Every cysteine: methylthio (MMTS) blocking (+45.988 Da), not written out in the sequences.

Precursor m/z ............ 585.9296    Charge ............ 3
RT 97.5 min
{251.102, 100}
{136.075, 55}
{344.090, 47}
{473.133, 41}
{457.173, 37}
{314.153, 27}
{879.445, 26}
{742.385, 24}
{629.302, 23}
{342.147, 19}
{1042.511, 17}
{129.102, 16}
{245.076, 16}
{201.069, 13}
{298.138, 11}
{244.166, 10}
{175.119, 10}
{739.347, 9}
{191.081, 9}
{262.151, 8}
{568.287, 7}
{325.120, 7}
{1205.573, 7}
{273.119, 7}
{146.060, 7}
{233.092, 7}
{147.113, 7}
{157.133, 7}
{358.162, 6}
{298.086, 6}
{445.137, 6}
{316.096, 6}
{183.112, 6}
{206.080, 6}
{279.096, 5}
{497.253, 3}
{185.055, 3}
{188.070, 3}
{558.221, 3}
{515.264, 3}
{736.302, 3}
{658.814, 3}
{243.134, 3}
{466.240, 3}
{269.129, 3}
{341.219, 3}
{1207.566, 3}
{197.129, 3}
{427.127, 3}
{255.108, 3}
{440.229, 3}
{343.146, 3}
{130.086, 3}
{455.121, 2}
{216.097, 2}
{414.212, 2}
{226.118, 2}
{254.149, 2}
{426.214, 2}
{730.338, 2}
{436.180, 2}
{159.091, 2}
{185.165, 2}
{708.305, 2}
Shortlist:
1. DYGSQYYHIYQYR, 99%
Chemical formula: C82H106N20O24; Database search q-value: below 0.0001; Source protein: DNA polymerase delta small subunit (POL31, P46957); Observed mass: 1754.767 Da
Assigned peaks: 136.075 imm Y, 175.119 y1, 216.097 int. SQ, 251.102 a2, 255.108 int. GSQ-H2O, 273.119 int. GSQ, 279.096 b2, 414.212 int. YHI, 436.180 int. YGSQ, 440.229 y6(2+), 466.240 y3, 629.302 y4, 730.338 y11-H2O(2+), 739.347 y11(2+), 742.385 y5, 879.445 y6, 1042.511 y7, 1205.573 y8

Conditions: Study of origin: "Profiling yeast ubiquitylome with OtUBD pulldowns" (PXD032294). The biological material was derived from Saccharomyces cerevisiae. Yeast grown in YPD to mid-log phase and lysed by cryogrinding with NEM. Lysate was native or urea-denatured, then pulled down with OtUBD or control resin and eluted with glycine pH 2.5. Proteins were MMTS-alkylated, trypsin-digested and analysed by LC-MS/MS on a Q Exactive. Sample conditions: material: whole cell lysate, affinity pulldown eluate; medium: YPD; time: mid-exponential phase. The protease here was trypsin. Mass spectrometer used: Q Exactive.